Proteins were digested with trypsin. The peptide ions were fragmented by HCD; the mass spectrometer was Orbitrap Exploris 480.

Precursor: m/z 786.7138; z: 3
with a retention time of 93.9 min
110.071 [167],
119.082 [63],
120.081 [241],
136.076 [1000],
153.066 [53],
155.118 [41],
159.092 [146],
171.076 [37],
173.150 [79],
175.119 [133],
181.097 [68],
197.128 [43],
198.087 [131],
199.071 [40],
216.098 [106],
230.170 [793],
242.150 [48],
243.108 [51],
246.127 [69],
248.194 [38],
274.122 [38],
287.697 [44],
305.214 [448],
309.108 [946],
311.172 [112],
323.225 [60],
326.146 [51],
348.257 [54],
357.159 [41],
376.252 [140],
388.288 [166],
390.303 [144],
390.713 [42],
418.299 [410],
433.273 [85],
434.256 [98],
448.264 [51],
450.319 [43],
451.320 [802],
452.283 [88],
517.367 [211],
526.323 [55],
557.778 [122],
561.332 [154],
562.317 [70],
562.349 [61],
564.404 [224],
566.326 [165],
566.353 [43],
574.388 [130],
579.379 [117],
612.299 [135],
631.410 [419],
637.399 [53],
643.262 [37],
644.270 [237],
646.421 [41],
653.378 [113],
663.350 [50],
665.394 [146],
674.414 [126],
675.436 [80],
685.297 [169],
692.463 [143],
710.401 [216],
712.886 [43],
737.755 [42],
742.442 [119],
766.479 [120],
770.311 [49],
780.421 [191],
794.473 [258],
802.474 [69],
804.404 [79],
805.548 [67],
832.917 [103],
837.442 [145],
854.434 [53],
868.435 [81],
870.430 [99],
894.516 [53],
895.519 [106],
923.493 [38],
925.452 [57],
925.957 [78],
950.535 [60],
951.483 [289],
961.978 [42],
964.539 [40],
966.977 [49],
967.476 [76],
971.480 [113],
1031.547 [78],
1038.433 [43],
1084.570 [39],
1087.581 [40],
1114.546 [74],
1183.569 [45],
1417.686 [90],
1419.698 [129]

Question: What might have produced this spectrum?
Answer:
1) [TMTpro]-FNVDGNYC[Carbamidomethyl]LTC[Carbamidomethyl]GSDK[TMTpro], probability 99%

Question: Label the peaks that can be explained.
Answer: 120.081 is Imm-F | 136.076 is Imm-Y | 305.214 is whole tag | 451.320 is y1 | 452.283 is b1 | 566.326 is b2 | 637.399 is a3 | 653.378 is y3 | 665.394 is b3 | 710.401 is y4 | 780.421 is b4 | 837.442 is b5 | 870.430 is y5 | 923.493 is a6 | 951.483 is b6 | 971.480 is y6 | 1084.570 is y7 | 1114.546 is b7

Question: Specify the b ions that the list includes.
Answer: b1, b2, b3, b4, b5, b6 and b7.

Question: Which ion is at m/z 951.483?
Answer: Peak at m/z 951.483, assigned b6: the first 6 residues (FNVDGN), charge 1+.